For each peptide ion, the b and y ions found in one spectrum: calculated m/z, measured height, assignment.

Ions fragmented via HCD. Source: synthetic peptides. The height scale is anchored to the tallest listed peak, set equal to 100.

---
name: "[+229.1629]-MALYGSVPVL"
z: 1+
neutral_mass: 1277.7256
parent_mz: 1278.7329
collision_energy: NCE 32
moz: [231.170, 328.223, 361.211, 427.292, 432.248, 545.332, 708.395, 765.417, 852.449, 951.517, 1048.570, 1147.638]
rel_int: [1, 9, 12, 1, 29, 42, 29, 26, 100, 42, 2, 4]
assignment: ["y2+", "y3+", "b1+", "y4+", "b2+", "b3+", "b4+", "b5+", "b6+", "b7+", "b8+", "b9+"]

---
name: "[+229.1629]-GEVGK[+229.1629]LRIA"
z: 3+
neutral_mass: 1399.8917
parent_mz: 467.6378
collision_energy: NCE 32
moz: [203.139, 287.192, 359.240, 415.295, 416.234, 465.295, 472.324, 493.340, 515.303, 521.837, 557.861]
rel_int: [11, 4, 4, 4, 41, 100, 4, 45, 8, 34, 5]
assignment: ["y2+", "b1+", "y3+", "y5++", "b2+", "b5++", "y4+", "y7++", "b3+", "b6++", "y8++"]

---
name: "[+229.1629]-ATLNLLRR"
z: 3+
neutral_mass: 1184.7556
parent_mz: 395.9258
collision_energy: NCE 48
moz: [175.119, 222.656, 279.198, 301.207, 331.220, 336.219, 392.761, 402.255, 444.304, 515.339, 629.382]
rel_int: [100, 2, 2, 89, 3, 2, 2, 82, 2, 19, 10]
assignment: ["y1+", "y3++", "y4++", "b1+", "y2+", "y5++", "y6++", "b2+", "y3+", "b3+", "b4+"]

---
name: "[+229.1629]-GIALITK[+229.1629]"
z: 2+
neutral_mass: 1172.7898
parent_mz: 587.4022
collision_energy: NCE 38
moz: [287.192, 376.276, 400.276, 471.313, 477.323, 584.397, 590.407, 697.481, 703.492, 774.529, 798.529, 887.613]
rel_int: [45, 50, 64, 68, 78, 100, 51, 51, 31, 45, 21, 10]
assignment: ["b1+", "y1+", "b2+", "b3+", "y2+", "b4+", "y3+", "b5+", "y4+", "y5+", "b6+", "y6+"]

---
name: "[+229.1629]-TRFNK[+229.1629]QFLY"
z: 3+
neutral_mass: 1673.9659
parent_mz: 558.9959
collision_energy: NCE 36
moz: [182.081, 244.163, 295.165, 331.218, 374.719, 617.377, 634.387, 672.885, 690.911, 747.453, 748.430, 927.550, 1041.593, 1188.661]
rel_int: [56, 24, 32, 7, 10, 100, 12, 12, 59, 24, 32, 7, 10, 12]
assignment: ["y1+", "b2++", "y2+", "b1+", "b4++", "b6++", "b3+", "y8++", "b7++", "b8++", "b4+", "y5+", "y6+", "y7+"]